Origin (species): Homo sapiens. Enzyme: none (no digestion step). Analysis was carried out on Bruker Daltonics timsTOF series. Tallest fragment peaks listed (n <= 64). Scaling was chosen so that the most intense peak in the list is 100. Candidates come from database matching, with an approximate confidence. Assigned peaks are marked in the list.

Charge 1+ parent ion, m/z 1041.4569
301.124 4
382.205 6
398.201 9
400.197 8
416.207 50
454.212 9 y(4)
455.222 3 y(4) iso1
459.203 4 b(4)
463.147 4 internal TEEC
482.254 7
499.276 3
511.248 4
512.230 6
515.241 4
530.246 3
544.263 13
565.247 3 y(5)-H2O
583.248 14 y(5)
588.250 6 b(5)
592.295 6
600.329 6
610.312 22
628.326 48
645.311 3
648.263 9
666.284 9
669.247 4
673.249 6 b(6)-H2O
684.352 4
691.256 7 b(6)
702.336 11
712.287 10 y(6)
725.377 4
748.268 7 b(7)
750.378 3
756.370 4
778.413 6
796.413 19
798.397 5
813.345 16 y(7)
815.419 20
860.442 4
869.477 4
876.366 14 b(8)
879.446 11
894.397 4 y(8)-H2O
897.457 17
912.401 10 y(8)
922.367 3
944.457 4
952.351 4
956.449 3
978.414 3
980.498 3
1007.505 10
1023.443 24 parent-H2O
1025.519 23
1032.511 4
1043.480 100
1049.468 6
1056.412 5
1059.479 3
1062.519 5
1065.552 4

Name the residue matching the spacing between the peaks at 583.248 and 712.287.
The distance between the peaks is 129.039, which fits the residue mass of glutamate (E), 129.043.

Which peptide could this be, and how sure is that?
1) EVTEECGKF - 0.99

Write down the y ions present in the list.
y4, y5, y6, y7 and y8.

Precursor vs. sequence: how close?
We calculate m/z 1041.4557, so the error is +1.1 ppm.

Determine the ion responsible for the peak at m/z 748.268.
The peak at m/z 748.268 comes from b(7), that is, the first 7 residues (EVTEECG), charge 1+.

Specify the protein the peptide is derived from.
Poly(U)-binding-splicing factor PUF60 (PUF60, Q9UHX1), residues 482 to 490.